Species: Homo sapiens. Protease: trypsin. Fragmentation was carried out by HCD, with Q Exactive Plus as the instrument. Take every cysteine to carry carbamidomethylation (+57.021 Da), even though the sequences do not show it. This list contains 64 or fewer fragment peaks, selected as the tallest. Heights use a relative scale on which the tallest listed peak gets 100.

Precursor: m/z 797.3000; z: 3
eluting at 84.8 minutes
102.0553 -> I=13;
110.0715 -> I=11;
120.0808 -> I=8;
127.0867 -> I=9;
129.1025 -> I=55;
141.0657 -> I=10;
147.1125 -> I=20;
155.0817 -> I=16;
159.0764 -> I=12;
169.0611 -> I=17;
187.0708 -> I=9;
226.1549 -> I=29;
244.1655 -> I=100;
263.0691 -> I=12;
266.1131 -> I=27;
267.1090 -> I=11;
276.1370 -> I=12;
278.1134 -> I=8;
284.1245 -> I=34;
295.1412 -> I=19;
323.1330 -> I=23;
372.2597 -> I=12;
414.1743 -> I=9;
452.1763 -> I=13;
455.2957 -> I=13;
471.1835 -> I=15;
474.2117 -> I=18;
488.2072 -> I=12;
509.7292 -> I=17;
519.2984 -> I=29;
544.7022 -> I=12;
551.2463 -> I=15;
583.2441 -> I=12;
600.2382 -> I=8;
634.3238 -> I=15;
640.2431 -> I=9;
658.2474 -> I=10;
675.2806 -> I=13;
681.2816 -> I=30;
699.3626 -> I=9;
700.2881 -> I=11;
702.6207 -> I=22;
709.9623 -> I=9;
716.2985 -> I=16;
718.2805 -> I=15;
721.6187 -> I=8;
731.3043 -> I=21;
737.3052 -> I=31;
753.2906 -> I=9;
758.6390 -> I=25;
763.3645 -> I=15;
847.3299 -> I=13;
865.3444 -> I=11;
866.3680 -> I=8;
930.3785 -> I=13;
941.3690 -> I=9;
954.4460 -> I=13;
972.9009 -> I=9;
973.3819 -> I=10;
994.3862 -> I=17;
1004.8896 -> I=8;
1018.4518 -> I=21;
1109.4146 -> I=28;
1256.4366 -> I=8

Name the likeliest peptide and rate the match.
* EGPGEEHFEDM[+15.9949]AS[+79.9663]DEDM[+15.9949]KPK (prob. 0.99)

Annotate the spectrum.
147.1125 y1, 244.1655 y2, 372.2597 y3, 519.2984 y4, 634.3238 y5, 763.3645 y6, 187.0708 b2, 284.1245 b3, 129.1025 y1-H2O, 226.1549 y2-H2O, 455.2957 y4-CH4SO, 699.3626 y6-CH4SO, 474.2117 y8-H3PO4²⁺, 1018.4518 y9-H3PO4, 509.7292 y9-H3PO4²⁺, 583.2441 y10-H3PO4²⁺, 1004.8896 y17-H3PO4²⁺, 169.0611 b2-H2O, 266.1131 b3-H2O, 323.1330 b4-H2O, 452.1763 b5-H2O, 718.2805 b7-H2O, 865.3444 b8-H2O, 994.3862 b9-H2O, 1109.4146 b10-H2O, 1256.4366 b11-H2O, 102.0553 a1, 159.0764 a2, 127.0867 int(GP-CO), 155.0817 int(GP), 263.0691 int(DM[+15.9949]), 267.1090 int(EH), 276.1370 int(M[+15.9949]K), 414.1743 int(EHF), 110.0715 imm H, 120.0808 imm F

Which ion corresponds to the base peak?
Identity of m/z 244.1655: y2 - the last 2 residues (PK), charge 1+.

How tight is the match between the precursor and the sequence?
The error is +0.8 ppm relative to the theoretical m/z of 797.2994.

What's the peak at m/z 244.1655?
The ion y2 accounts for m/z 244.1655: the last 2 residues (PK), charge 1+.

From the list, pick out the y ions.
y1, y2, y3, y4, y5 and y6.